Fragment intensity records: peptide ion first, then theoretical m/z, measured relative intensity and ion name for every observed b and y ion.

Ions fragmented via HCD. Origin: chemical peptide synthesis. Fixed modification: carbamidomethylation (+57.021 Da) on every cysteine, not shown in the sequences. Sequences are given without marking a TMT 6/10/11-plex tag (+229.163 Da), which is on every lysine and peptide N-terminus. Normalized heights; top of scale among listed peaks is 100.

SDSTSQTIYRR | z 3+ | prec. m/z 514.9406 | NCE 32
<peaks>
175.119|71.0 (y1+)
247.645|4.0 (y3++)
304.187|6.0 (y4++)
317.202|4.0 (b1+)
331.220|7.0 (y2+)
354.711|15.0 (y5++)
418.741|10.0 (y6++)
432.229|53.0 (b2+)
462.257|9.0 (y7++)
494.283|22.0 (y3+)
512.780|6.0 (y8++)
519.261|44.0 (b3+)
556.296|100.0 (y9++)
607.367|17.0 (y4+)
613.810|13.0 (y10++)
620.309|59.0 (b4+)
684.852|95.0 (b10++)
707.341|47.0 (b5+)
708.415|12.0 (y5+)
835.399|26.0 (b6+)
936.447|17.0 (b7+)
1049.531|6.0 (b8+)
1212.595|6.0 (b9+)
</peaks>

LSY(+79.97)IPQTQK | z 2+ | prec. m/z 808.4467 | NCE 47
<peaks>
343.254|78.0 (b1+)
376.276|37.0 (y1+)
430.286|100.0 (b2+)
504.334|17.0 (y2+)
605.382|18.0 (y3+)
673.316|26.0 (b3+)
733.441|4.0 (y4+)
786.400|7.0 (b4+)
830.493|19.0 (y5+)
943.577|1.0 (y6+)
</peaks>

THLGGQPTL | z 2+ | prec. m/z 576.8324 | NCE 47
<peaks>
132.102|3.0 (y1+)
233.150|22.0 (y2+)
319.695|15.0 (b4++)
330.202|8.0 (y3+)
331.218|34.0 (b1+)
348.206|11.0 (b5++)
412.235|5.0 (b6++)
468.277|100.0 (b2+)
581.361|18.0 (b3+)
638.382|17.0 (b4+)
695.404|19.0 (b5+)
823.462|6.0 (b6+)
</peaks>

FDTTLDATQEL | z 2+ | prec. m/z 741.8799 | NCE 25
<peaks>
132.102|14.0 (y1+)
261.145|16.0 (y2+)
694.361|28.0 (b4+)
807.445|60.0 (b5+)
922.472|72.0 (b6+)
993.509|100.0 (b7+)
1094.557|86.0 (b8+)
1222.615|29.0 (b9+)
</peaks>

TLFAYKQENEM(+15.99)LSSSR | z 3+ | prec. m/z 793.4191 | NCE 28
<peaks>
175.119|59.0 (y1+)
262.151|10.0 (y2+)
331.218|51.0 (b1+)
349.183|13.0 (y3+)
436.215|24.0 (y4+)
444.302|43.0 (b2+)
549.299|16.0 (y5+)
591.370|36.0 (b3+)
591.868|67.0 (b6++)
655.897|44.0 (b7++)
662.407|26.0 (b4+)
696.334|11.0 (y6+)
720.419|100.0 (b8++)
777.440|54.0 (b9++)
841.961|73.0 (b10++)
894.443|10.0 (y13++)
967.978|21.0 (y14++)
972.021|18.0 (b12++)
1024.520|16.0 (y15++)
1059.053|15.0 (b14++)
1102.569|24.0 (b15++)
</peaks>

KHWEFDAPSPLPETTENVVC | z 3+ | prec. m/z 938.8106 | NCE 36
<peaks>
179.048|51.0 (y1+)
278.117|38.0 (y2+)
362.747|4.0 (b2++)
455.787|4.0 (b3++)
491.228|1.0 (y4+)
520.308|15.0 (b4++)
587.428|8.0 (b1+)
593.842|8.0 (b5++)
651.356|83.0 (b6++)
686.874|76.0 (b7++)
724.487|6.0 (b2+)
735.401|15.0 (b8++)
778.917|63.0 (b9++)
827.443|12.0 (b10++)
883.985|100.0 (b11++)
910.566|3.0 (b3+)
997.033|8.0 (b13++)
1039.609|4.0 (b4+)
1047.557|2.0 (b14++)
1186.677|2.0 (b5+)
1219.623|2.0 (b17++)
1301.704|12.0 (b6+)
1372.741|10.0 (b7+)
1556.826|1.0 (b9+)
</peaks>

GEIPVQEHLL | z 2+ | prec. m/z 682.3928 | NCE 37
<peaks>
245.186|3.0 (y2+)
287.192|2.0 (b1+)
382.245|15.0 (y3+)
416.234|30.0 (b2+)
511.287|3.0 (y4+)
529.318|100.0 (b3+)
560.303|51.0 (b8++)
616.845|8.0 (b9++)
626.371|15.0 (b4+)
639.346|1.0 (y5+)
725.440|56.0 (b5+)
835.467|4.0 (y7+)
853.498|38.0 (b6+)
982.541|81.0 (b7+)
</peaks>

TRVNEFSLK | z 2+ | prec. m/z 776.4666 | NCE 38
<peaks>
331.218|12.0 (b1+)
376.276|100.0 (y1+)
415.240|4.0 (b5++)
487.319|33.0 (b2+)
489.360|26.0 (y2+)
532.290|7.0 (b7++)
576.392|29.0 (y3+)
586.387|9.0 (b3+)
588.832|2.0 (b8++)
611.361|11.0 (y8++)
700.430|11.0 (b4+)
723.460|40.0 (y4+)
829.473|33.0 (b5+)
852.503|8.0 (y5+)
966.546|17.0 (y6+)
976.541|8.0 (b6+)
1063.573|12.0 (b7+)
1065.614|21.0 (y7+)
1176.657|16.0 (b8+)
</peaks>

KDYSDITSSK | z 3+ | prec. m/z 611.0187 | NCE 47
<peaks>
294.218|10.0 (b1++)
351.731|100.0 (b2++)
376.276|26.0 (y1+)
433.263|5.0 (b3++)
463.308|23.0 (y2+)
476.779|8.0 (b4++)
534.292|79.0 (b5++)
550.340|24.0 (y3+)
587.428|4.0 (b1+)
590.834|3.0 (b6++)
641.358|1.0 (b7++)
651.387|20.0 (y4+)
702.455|9.0 (b2+)
764.472|7.0 (y5+)
865.518|1.0 (b3+)
879.498|2.0 (y6+)
952.550|1.0 (b4+)
966.531|2.0 (y7+)
1067.577|13.0 (b5+)
1129.594|2.0 (y8+)
</peaks>

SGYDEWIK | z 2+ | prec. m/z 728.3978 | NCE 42
<peaks>
317.202|37.0 (b1+)
374.224|30.0 (b2+)
376.276|100.0 (y1+)
489.360|33.0 (y2+)
537.287|15.0 (b3+)
652.314|91.0 (b4+)
675.439|16.0 (y3+)
781.357|58.0 (b5+)
804.482|12.0 (y4+)
919.509|4.0 (y5+)
967.436|18.0 (b6+)
1080.520|5.0 (b7+)
1082.572|1.0 (y6+)
1139.593|2.0 (y7+)
</peaks>

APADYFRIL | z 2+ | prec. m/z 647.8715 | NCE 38
<peaks>
132.102|2.0 (y1+)
245.186|7.0 (y2+)
301.207|100.0 (b1+)
398.260|3.0 (b2+)
401.287|5.0 (y3+)
469.297|7.0 (b3+)
497.771|2.0 (y8++)
525.782|42.0 (b7++)
548.355|4.0 (y4+)
582.324|4.0 (b8++)
584.324|87.0 (b4+)
711.419|54.0 (y5+)
747.387|28.0 (b5+)
826.446|4.0 (y6+)
894.456|7.0 (b6+)
897.483|4.0 (y7+)
994.536|37.0 (y8+)
</peaks>

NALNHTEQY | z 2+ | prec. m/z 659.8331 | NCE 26
<peaks>
182.081|3.0 (y1+)
310.140|14.0 (y2+)
344.213|1.0 (b1+)
390.222|10.0 (b5++)
415.250|3.0 (b2+)
439.182|4.0 (y3+)
440.746|26.0 (b6++)
505.267|51.0 (b7++)
528.334|9.0 (b3+)
540.230|4.0 (y4+)
569.296|100.0 (b8++)
642.377|18.0 (b4+)
677.289|8.0 (y5+)
779.436|25.0 (b5+)
791.332|4.0 (y6+)
880.484|19.0 (b6+)
904.416|1.0 (y7+)
975.453|1.0 (y8+)
1009.526|23.0 (b7+)
</peaks>

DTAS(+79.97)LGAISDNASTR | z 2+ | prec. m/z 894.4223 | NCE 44
<peaks>
175.119|72.0 (y1+)
276.167|14.0 (y2+)
345.197|100.0 (b1+)
363.199|14.0 (y3+)
434.236|17.0 (y4+)
446.245|43.0 (b2+)
517.282|23.0 (b3+)
548.279|100.0 (y5+)
750.338|12.0 (y7+)
863.422|5.0 (y8+)
934.459|4.0 (y9+)
991.480|12.0 (y10+)
1104.564|4.0 (y11+)
</peaks>